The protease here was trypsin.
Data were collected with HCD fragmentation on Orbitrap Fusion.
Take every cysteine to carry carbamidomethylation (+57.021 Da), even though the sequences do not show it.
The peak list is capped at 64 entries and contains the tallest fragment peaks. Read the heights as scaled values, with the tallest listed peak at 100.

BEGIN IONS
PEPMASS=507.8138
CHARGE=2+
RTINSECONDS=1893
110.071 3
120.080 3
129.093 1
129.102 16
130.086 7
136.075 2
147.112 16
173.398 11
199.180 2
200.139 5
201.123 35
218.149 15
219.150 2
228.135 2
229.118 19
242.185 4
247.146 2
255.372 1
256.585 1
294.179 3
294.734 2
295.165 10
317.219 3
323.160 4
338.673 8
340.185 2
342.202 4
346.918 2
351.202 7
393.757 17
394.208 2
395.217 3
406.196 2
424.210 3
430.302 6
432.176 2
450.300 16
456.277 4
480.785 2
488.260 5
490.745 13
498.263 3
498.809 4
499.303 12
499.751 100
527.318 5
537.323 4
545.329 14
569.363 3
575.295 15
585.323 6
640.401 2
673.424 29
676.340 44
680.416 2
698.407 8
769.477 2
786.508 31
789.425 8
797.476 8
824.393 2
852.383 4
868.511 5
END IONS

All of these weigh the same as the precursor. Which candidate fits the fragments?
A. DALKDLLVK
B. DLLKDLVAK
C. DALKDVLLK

B, which is DLLKDLVAK.

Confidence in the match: near certain
Annotation: y1 (147.112) | y2 (218.149) | y3 (317.219) | y4 (430.302) | y5 (545.329) | y6 (673.424) | y7 (786.508) | y7^2+ (393.757) | y8^2+ (450.300) | b2 (229.118) | b3 (342.202) | b5 (585.323) | b6 (698.407) | b7 (797.476) | b8 (868.511) | y1-18 (129.102) | y1-17 (130.086) | y2-18 (200.139) | y5-18 (527.318) | y7-17 (769.477) | a2 (201.123) | precursor-18^2+ (498.809) | precursor-17^2+ (499.303) | LK internal (242.185) | KDLV internal (456.277)
Probable second peptide in the scan: NLLTSHGFK (2+), giving b2 (228.135) | y2 (294.179) | y3 (351.202) | y4 (488.260) | y5 (575.295) | y6 (676.340) | y7 (789.425)